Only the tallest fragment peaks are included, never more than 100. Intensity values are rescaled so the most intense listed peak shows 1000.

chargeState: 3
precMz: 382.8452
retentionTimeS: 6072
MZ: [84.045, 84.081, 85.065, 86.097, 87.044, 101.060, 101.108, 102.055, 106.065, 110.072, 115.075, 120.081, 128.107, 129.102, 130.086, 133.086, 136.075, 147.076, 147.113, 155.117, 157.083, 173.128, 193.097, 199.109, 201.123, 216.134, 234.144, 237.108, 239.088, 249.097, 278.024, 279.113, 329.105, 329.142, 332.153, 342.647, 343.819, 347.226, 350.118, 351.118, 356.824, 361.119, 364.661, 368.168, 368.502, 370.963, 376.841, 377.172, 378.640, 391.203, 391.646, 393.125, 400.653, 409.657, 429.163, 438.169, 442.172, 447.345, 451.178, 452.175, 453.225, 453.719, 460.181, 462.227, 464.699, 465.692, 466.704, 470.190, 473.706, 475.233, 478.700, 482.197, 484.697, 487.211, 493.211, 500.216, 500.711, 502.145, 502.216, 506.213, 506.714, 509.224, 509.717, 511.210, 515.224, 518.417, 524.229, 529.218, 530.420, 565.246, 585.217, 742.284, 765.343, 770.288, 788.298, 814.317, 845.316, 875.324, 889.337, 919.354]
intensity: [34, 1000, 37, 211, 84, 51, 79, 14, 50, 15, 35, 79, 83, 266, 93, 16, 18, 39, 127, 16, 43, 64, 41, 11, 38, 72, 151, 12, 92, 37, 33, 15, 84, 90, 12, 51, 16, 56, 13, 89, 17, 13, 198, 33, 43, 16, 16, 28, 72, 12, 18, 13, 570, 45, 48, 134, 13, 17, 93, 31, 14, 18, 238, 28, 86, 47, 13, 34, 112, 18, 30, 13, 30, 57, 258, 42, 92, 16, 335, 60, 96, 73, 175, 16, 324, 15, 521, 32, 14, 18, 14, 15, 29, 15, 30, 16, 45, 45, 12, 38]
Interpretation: VTC[+45.9877]VVVDISK + a calcium ion in place of two protons (+37.947 Da) (site open) - strong, 90%
Explained peaks: Imm-K-NH3 (84.081); y9²⁺ (524.229); y9-H2O²⁺ (515.224); y1-H2O (129.102); Imm-L/I (86.097); y2 (234.144); y1 (147.113); y8²⁺ (473.706); y1-NH3 (130.086); y8-H2O²⁺ (464.699); Imm-K (101.108); y2-H2O (216.134); a2 (173.128); y3 (347.226); b2 (201.123); precursor-NH3³⁺ (377.172); precursor-H2O³⁺ (376.841); b3 (350.118)

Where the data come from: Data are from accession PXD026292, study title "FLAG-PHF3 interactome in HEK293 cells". The sample originates from Homo sapiens. Protein digestion was performed with trypsin. Which instrument and fragmentation? Q Exactive and HCD.